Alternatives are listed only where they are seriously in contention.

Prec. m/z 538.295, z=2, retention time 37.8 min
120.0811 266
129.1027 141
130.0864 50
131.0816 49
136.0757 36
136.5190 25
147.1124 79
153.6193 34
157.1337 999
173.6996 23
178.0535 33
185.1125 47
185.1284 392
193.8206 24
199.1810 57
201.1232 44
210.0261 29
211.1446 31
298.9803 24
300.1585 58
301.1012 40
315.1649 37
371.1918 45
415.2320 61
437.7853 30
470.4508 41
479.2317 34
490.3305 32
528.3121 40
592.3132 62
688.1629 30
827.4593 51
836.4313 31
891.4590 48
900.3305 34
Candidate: ALADIIM[Oxidation]NAK (confident)
Mods: oxidation on M7; Molecular formula: C46H82N12O15S; Bond coverage: 5 of 9; Observed mass: 1074.575 Da
Peak assignments: y1-H2O (129.1027), y1-NH3 (130.0864), y1 (147.1124), a2 (157.1337), b2 (185.1284), y2-NH3 (201.1232), y3-NH3 (315.1649), b4 (371.1918), y4-CH4SO (415.2320), y4 (479.2317), y5-CH4SO (528.3121), y5 (592.3132), y8-CH4SO (827.4593), y8 (891.4590)

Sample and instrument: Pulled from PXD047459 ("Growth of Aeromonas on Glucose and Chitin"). The study covers Aeromonas bestiarum and Aeromonas rivuli. Two Aeromonas strains found in drinking water distribution systems were grown in biological triplicate shake flasks on M9 minimal medium with either glucose or amorphous chitin as the sole carbon (and, for chitin, nitrogen) source. Cell pellets and culture supernatants (secretome) were harvested at the growth plateau and analysed by label-free quantitative shotgun proteomics. The aim was to find the enzymes, transporters and pathways used to degrade and use chitin. Experimental condition: strain: DSM 13956; material: culture supernatant (secretome); medium: M9 minimal medium with amorphous chitin 0.5 g/L. The peptides result from digestion with trypsin. Note that the data were acquired on Q Exactive HF with HCD fragmentation.